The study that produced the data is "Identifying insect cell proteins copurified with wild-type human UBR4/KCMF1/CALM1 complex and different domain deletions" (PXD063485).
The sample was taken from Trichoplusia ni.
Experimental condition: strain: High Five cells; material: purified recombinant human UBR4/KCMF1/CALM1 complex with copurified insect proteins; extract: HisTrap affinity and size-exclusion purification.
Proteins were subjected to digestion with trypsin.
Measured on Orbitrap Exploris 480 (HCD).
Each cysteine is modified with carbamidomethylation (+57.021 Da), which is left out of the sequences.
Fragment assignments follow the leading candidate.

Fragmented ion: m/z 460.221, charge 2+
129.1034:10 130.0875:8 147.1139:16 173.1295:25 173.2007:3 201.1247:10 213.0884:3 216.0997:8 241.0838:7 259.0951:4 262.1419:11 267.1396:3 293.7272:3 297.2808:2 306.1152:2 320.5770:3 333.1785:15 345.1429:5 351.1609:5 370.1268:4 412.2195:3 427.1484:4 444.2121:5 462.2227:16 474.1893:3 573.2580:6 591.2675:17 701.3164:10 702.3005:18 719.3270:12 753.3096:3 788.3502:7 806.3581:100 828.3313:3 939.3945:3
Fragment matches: 147.1139 -> y1, 262.1419 -> y2, 333.1785 -> y3, 462.2227 -> y4, 591.2675 -> y5, 719.3270 -> y6, 806.3581 -> y7, 201.1247 -> b2, 129.1034 -> y1-H2O, 130.0875 -> y1-NH3, 444.2121 -> y4-H2O, 573.2580 -> y5-H2O, 701.3164 -> y6-H2O, 702.3005 -> y6-NH3, 351.1609 -> y6-H2O++, 788.3502 -> y7-H2O, 173.1295 -> a2, 216.0997 -> SQ internal, 241.0838 -> EE-H2O internal, 259.0951 -> EE internal, 345.1429 -> SQE internal, 474.1893 -> SQEE internal
Assignment: ISQEEADK - 0.99
Elemental formula: C37H62N10O17; Calculated monoisotopic mass: 918.4294 Da; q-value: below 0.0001; Source protein: Histone deacetylase (LOC113503209, A0A7E5WJI4); Neutral mass: 918.427 Da